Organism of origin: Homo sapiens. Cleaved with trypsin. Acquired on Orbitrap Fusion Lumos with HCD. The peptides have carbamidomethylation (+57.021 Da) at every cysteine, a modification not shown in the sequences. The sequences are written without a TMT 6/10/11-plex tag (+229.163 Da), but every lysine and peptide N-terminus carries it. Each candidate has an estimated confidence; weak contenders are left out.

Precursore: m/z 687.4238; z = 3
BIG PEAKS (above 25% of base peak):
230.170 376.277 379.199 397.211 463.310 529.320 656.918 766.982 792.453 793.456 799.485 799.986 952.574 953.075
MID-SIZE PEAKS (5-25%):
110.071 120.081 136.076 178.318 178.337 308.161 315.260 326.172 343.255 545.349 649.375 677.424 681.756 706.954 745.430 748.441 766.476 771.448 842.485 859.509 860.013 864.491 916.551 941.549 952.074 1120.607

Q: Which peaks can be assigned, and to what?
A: 376.277: y1, 463.310: y2, 649.375: y4, 748.441: y5, 766.476: y10++, 859.509: y12++, 343.255: b1, 529.320: b3, 771.448: b5, 842.485: b6, 656.918: b8++, 799.485: b11++, 315.260: a1, 681.756: parent-NH3+++, 230.170: cleaved tag, 766.982: y10++ isotope, 799.986: b11++ isotope, 860.013: y12++ isotope

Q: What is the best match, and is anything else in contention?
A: LADLEALKVADSK
Probability: 99%
Other contenders: none found

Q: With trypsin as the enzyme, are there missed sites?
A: Cleavage was missed after K8, for a total of 1.

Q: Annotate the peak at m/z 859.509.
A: m/z 859.509, ion y12++, the last 12 residues (ADLEALKVADSK), charge 2+.